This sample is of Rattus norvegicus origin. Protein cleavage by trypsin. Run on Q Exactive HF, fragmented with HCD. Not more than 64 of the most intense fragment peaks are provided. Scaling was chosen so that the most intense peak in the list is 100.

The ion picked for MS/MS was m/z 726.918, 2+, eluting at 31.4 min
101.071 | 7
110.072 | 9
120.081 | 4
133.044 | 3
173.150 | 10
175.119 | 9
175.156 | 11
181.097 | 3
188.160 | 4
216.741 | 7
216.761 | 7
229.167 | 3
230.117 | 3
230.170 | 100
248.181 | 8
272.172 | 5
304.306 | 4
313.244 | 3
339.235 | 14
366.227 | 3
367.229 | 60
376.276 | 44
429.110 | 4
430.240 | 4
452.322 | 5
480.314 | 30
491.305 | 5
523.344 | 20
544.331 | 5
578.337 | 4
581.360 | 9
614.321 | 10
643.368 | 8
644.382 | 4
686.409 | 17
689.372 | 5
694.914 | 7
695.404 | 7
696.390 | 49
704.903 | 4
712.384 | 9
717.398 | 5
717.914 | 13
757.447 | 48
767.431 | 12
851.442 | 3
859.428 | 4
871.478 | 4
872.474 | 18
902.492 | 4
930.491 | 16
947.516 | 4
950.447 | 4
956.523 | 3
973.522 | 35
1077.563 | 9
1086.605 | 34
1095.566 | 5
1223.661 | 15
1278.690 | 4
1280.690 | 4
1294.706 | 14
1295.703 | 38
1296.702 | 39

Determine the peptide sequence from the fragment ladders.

Neutral mass 1451.821 Da (precursor m/z 726.918, 2+).

y ladder (C-terminus first), start = water + proton (19.018):
y1 376.276: +357.258 = K(+229.16)
y2 523.344: +147.068 = F
y3 686.409: +163.065 = Y
y4 757.447: +71.038 = A
y5 872.474: +115.027 = D
y6 973.522: +101.048 = T
y7 1086.605: +113.083 = L/I
From the last y ion to the intact peptide (MH+): 366.22 = H with the terminal +229.16

b ladder (N-terminus first), start = proton (1.007):
b1 367.229: +366.222 = H with the terminal +229.16
b2 480.314: +113.085 = L/I
b3 581.360: +101.046 = T
b4 696.390: +115.030 = D
b5 767.431: +71.041 = A
b6 930.491: +163.060 = Y
b7 1077.563: +147.072 = F
Step from the final b ion to the whole peptide (MH+ - H2O): 357.26 = K(+229.16)

For the matched peptide, (+229.16)-HLTDAYFK(+229.16), the calculated mass is 1451.818 Da. Note that the steps do not separate L from I.

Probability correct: 99%
Fragment ions:
m/z 376.28: y1
m/z 523.34: y2
m/z 686.41: y3
m/z 757.45: y4
m/z 872.47: y5
m/z 973.52: y6
m/z 1086.61: y7
m/z 367.23: b1
m/z 480.31: b2
m/z 581.36: b3
m/z 696.39: b4
m/z 767.43: b5
m/z 930.49: b6
m/z 1077.56: b7
m/z 339.24: a1
m/z 452.32: a2
m/z 902.49: a6
m/z 717.91: precursor-H2O^2+
m/z 110.07: immonium H
m/z 120.08: immonium F
m/z 230.17: tag ion